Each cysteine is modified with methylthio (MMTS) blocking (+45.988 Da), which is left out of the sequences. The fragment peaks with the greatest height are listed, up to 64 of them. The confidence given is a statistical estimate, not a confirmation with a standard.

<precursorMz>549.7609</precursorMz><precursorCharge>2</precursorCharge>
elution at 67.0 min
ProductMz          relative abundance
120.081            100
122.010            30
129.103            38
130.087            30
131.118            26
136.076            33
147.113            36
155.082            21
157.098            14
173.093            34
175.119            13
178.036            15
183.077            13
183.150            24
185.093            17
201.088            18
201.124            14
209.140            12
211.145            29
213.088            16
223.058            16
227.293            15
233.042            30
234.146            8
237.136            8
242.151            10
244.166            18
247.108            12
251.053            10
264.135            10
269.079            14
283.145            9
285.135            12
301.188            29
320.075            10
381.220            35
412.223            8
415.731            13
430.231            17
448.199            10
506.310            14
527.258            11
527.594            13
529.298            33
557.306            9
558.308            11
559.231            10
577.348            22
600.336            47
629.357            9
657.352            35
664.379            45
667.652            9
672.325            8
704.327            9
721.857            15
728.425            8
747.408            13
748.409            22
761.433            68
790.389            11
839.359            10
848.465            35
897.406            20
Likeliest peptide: CTSPSAALFR [probable, 90%]
Modified residues: only the fixed ones
Mass error: +6.8 ppm
Explained intensity: 34%
Measured neutral mass: 1097.507 Da
Assigned peaks: immonium F = 120.081; a1 = 122.010; y1 = 175.119; a2 = 223.058; b2-H2O = 233.042; b2 = 251.053; b3-H2O = 320.075; y7^2 = 381.220; y8-H2O^2 = 415.731; y4 = 506.310; y5 = 577.348; y6 = 664.379; y7 = 761.433; y8 = 848.465

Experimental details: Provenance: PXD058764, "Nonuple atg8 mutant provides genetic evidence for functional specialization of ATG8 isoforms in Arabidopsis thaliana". The origin of the sample is Arabidopsis thaliana. Conditions of this sample: strain: Col-0; material: seedlings, 7-day-old; extract: streptavidin pull-down of biotinylated proteins, on-bead trypsin digest. Digest: trypsin. The mass spectrometer used was Orbitrap Exploris 480, with HCD as the fragmentation method.